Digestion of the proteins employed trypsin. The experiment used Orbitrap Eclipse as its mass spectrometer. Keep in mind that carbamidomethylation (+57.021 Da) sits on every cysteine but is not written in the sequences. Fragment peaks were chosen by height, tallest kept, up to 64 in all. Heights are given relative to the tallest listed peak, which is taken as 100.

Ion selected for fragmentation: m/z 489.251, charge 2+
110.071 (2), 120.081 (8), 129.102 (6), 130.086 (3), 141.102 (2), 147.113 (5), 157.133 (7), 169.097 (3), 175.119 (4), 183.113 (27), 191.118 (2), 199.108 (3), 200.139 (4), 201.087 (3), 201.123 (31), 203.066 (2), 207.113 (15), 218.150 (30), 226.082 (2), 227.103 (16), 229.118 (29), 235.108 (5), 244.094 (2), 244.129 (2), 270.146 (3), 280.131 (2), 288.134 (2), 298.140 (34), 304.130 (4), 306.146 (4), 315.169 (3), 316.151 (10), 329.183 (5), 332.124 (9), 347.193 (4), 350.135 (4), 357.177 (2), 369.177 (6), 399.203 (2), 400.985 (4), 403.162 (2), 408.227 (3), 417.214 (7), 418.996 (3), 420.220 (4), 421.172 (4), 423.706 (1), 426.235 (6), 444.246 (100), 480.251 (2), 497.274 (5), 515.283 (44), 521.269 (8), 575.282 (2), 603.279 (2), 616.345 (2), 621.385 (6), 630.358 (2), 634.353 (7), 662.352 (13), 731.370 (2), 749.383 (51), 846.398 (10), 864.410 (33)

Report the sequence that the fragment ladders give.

The precursor at m/z 489.251 with charge 2+ has a neutral mass of 976.487 Da.

Reading from the C-terminal end, the y series starts at water plus a proton (19.018):
y1 147.113: +128.095 = K
y2 218.150: +71.037 = A
y3 347.193: +129.043 = E
y4 444.246: +97.053 = P
y5 515.283: +71.037 = A
y6 662.352: +147.069 = F
y7 749.383: +87.031 = S
y8 864.410: +115.027 = D
From: last y ion; to: whole peptide (MH+); difference: 113.08 = L/I

In the b series, reading runs from the N-terminus and begins at a proton (1.007):
b2 229.118: +228.111 = possibly D + L/I, or E + V, or M + P
b3 316.151: +87.033 = S

Spectrum assigned to LDSFAPEAK (calc. 976.487 Da). Note that the steps do not separate L from I.

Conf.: 0.99
Peak identities: 147.113 = y_1; 218.150 = y_2; 347.193 = y_3; 444.246 = y_4; 515.283 = y_5; 662.352 = y_6; 749.383 = y_7; 864.410 = y_8; 229.118 = b_2; 316.151 = b_3; 129.102 = y_1-18; 130.086 = y_1-17; 200.139 = y_2-18; 329.183 = y_3-18; 426.235 = y_4-18; 497.274 = y_5-18; 731.370 = y_7-18; 846.398 = y_8-18; 423.706 = y_8-18^2; 298.140 = b_3-18; 201.123 = a_2; 141.102 = AP-28 internal; 169.097 = AP internal; 199.108 = PE-28 internal; 201.087 = EA internal; 203.066 = DS internal; 207.113 = SF-28 internal; 227.103 = PE internal; 235.108 = SF internal; 288.134 = SFA-18 internal; 306.146 = SFA internal; 332.124 = DSF-18 internal; 350.135 = DSF internal; 369.177 = APEA internal; 421.172 = DSFA internal; 120.081 = imm(F)